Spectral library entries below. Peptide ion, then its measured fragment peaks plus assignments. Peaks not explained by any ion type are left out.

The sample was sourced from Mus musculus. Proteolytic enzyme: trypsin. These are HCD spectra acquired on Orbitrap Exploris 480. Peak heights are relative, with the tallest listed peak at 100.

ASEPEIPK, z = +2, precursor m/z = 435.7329
129.102 22 y1-H2O
130.086 7 y1-NH3
131.082 29 a2
141.066 27 b2-H2O
147.113 15 y1
159.077 33 b2
189.088 10 int SE-CO
199.071 14 int SE-H2O
209.092 3 int EP-H2O
217.082 13 int SE
226.156 10 y2-H2O
227.103 23 int EP
244.166 93 y2
270.109 24 b3-H2O
292.177 21 y5 2+
340.187 20 int PEI
357.251 11 y3
391.208 4 y7-H2O 2+
426.727 5 parent-H2O 2+
469.228 4 int EPEI
486.294 4 y4
514.208 3 b5
583.345 100 y5
694.377 14 y6-H2O
712.385 20 y6
799.418 18 y7
Confidence: confident

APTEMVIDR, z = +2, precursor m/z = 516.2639
141.102 41 a2
169.097 28 b2
171.113 12 int PT-CO
175.119 30 y1
199.108 14 int PT
203.102 10 int TE-CO
213.087 15 int TE-H2O
231.096 8 int TE
270.145 9 b3
290.146 5 y2
310.140 5 int PTE-H2O
328.152 5 int PTE
399.186 5 b4
403.231 16 y3
423.214 13 y7-H2O 2+
471.741 6 y8-H2O 2+
480.745 66 y8 2+
502.301 26 y4
633.339 54 y5
744.372 6 y6-H2O
762.383 58 y6
845.418 7 y7-H2O
863.430 100 y7
960.482 8 y8
Confidence: confident

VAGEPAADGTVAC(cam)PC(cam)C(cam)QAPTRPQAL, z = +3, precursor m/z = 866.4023
133.043 13 imm(C(cam))
171.113 4 b2
226.119 10 int PQ
228.135 6 b3
240.134 4 int PAA
329.183 6 a4
355.160 11 int AGEP
357.177 12 b4
391.731 9 y7 2+
418.123 8 int C(cam)PC(cam)
428.250 13 y4
525.268 5 b6
546.179 14 int PC(cam)C(cam)Q
584.349 7 y5
596.303 5 b7
617.222 9 int PC(cam)C(cam)QA
683.340 5 a8
699.835 37 y12 2+
711.335 6 b8
779.852 9 y13 2+
782.452 100 y7
851.391 7 b10-H2O
853.494 33 y8
869.398 12 b10
950.467 6 b11-H2O
968.470 11 b11
981.548 17 y9
1039.512 15 b12
1141.571 14 y10
1199.536 20 b13
1398.671 27 y12
1558.694 6 y13
Confidence: confident

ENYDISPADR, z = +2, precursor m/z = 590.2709
136.076 34 imm(Y)
175.119 24 y1
201.122 5 int IS
216.096 5 a2
226.081 25 b2-H2O
227.064 5 b2-NH3
244.093 28 b2
279.098 11 int YD
389.146 12 b3-H2O
441.207 4 y4-NH3
458.237 42 y4
504.173 20 b4-H2O
505.159 8 b4-NH3
522.186 3 b4
545.269 100 y5
658.352 48 y6
722.295 4 b6
773.379 58 y7
936.440 36 y8
Confidence: confident